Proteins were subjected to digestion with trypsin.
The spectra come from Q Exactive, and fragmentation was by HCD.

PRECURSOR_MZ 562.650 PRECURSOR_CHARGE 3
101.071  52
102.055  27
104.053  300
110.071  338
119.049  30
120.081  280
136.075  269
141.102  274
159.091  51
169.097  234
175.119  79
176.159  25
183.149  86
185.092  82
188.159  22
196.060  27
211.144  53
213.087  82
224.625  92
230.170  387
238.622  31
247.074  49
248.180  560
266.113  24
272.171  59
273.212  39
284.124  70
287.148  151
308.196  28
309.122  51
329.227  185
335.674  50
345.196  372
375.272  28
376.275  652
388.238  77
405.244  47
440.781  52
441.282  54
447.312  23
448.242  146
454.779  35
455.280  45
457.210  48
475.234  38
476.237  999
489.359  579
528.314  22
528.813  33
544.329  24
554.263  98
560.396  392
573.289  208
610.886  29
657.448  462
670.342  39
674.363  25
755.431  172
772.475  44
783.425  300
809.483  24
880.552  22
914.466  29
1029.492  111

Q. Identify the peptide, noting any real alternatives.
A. [TMT6plex]-DMPPLMDPALK[TMT6plex] (0.99)

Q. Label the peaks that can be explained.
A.
- 376.275: y1
- 489.359: y2
- 560.396: y3
- 657.448: y4
- 329.227: y4++
- 772.475: y5
- 345.196: b1
- 476.237: b2
- 573.289: b3
- 670.342: b4
- 783.425: b5
- 914.466: b6
- 1029.492: b7
- 448.242: a2
- 755.431: a5
- 141.102: internal PA-CO
- 169.097: internal PA
- 183.149: internal PL-CO
- 185.092: internal DP-CO
- 211.144: internal PL
- 213.087: internal DP
- 247.074: internal MD
- 284.124: internal DPA
- 308.196: internal PPL
- 457.210: internal PLMD
- 554.263: internal PPLMD
- 104.053: Imm-M
- 230.170: whole tag

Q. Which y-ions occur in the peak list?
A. y1, y2, y3, y4 and y5.

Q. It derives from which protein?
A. Glutathione S-transferase theta-3 (Gstt3, Q99L20), residues 219 to 229.

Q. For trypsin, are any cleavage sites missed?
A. No missed sites.